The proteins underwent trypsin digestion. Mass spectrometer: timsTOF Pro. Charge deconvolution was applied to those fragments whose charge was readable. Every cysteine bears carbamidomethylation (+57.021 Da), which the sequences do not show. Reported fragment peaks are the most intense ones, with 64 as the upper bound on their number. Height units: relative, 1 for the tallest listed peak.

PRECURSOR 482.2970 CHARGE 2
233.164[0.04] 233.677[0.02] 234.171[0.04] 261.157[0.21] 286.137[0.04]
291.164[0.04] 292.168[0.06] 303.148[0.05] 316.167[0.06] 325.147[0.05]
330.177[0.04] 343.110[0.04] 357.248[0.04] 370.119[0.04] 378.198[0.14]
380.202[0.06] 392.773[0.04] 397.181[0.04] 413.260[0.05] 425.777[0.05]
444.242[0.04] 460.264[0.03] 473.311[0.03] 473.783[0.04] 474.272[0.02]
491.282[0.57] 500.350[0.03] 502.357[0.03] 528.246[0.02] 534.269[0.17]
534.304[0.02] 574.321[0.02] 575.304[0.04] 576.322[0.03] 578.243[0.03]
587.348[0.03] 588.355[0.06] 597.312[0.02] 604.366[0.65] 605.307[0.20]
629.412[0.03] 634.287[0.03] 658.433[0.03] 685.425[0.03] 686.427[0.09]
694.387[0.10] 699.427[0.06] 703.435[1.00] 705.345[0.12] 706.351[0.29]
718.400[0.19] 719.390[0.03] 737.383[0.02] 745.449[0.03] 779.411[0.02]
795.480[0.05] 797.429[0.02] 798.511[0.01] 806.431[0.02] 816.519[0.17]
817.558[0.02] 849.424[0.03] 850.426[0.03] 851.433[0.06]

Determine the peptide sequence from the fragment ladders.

The 2+ precursor at m/z 482.2970 corresponds to a neutral mass of 962.579 Da.

Reading from the C-terminal end, the y series starts at water plus a proton (19.018):
y? 291.164: +272.146 = an unresolved gap
y? 378.198: +87.034 = S
y? 491.282: +113.084 = L/I
y? 604.366: +113.084 = L/I
y? 703.435: +99.069 = V
y? 816.519: +113.084 = L/I
Taking the last y ion from MH+ leaves 147.07 = F

Here is the b series, read from the N-terminus and starting from a proton (1.007):
b2 261.157: +260.150 = a gap, perhaps F + L/I
b4 473.311: +212.154 = a gap, perhaps L/I + V

The steps fix FLVLLS[272.146 Da], where a mass stands for residues that they leave open. L stands for leucine or isoleucine, which have the same mass.

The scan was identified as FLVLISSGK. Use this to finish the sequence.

272.146: SGK, 272.148 by calculation
Total: 962.580 Da calculated, 962.579 Da from the precursor.

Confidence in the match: confident, 99%
Annotated peaks: a2 = 233.164; b2 = 261.157; y3 = 291.164; y4 = 378.198; b4 = 473.311; precursor-NH3^2 = 473.783; y5 = 491.282; y6 = 604.366; y7-H2O = 685.425; y7 = 703.435; y8-H2O = 798.511; y8 = 816.519